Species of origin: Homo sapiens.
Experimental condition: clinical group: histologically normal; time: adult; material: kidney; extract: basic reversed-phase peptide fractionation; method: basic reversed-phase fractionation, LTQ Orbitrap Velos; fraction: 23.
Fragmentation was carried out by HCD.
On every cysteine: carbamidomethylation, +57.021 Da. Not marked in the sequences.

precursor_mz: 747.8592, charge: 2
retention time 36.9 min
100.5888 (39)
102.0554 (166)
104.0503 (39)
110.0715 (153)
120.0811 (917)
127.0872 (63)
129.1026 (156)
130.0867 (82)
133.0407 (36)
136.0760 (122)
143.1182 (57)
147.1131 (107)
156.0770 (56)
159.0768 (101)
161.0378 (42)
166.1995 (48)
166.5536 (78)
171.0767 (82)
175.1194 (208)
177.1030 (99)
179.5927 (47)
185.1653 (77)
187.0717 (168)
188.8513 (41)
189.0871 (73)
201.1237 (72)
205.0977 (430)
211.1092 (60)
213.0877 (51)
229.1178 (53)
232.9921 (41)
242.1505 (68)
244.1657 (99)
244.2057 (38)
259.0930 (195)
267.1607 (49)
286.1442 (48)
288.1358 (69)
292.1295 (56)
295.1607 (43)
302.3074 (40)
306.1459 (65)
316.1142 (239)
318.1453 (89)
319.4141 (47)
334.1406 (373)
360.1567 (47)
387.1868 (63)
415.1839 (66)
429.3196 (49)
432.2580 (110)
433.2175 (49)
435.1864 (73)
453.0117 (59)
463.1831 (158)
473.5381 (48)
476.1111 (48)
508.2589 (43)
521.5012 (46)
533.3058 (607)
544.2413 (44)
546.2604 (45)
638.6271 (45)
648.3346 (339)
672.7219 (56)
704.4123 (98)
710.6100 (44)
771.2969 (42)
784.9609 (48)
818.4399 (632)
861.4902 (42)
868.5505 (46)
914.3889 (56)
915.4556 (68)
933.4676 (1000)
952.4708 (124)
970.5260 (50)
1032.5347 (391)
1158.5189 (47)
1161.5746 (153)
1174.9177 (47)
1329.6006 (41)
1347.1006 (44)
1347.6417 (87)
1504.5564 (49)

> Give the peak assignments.
immonium E = 102.0554 | immonium F = 120.0811 | TG internal = 159.0768 | y1 = 175.1194 | a2 = 177.1030 | GE internal = 187.0717 | IS internal = 201.1237 | b2 = 205.0977 | EV-H2O internal = 211.1092 | EV internal = 229.1178 | EE internal = 259.0930 | a3 = 306.1459 | GEE internal = 316.1142 | b3 = 334.1406 | AVDT internal = 387.1868 | GEEV internal = 415.1839 | y4 = 432.2580 | a4 = 435.1864 | b4 = 463.1831 | y10-NH3++ = 508.2589 | y5 = 533.3058 | b5-H2O = 544.2413 | y6 = 648.3346 | y8 = 818.4399 | y9-H2O = 915.4556 | y9 = 933.4676 | y10 = 1032.5347 | y11 = 1161.5746 | y13 = 1347.6417

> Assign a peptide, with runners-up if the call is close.
FGEEVDAVDTGISR (confidence 0.99)

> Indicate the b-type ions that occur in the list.
b2, b3 and b4.

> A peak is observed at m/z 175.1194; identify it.
The signal at m/z 175.1194 is annotated y1: the last residue (R), charge 1+.

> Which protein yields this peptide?
DNA fragmentation factor subunit alpha (DFFA, O00273), residues 216 to 229.

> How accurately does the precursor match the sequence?
The error is +2.7 ppm, given a calculated m/z of 747.8572.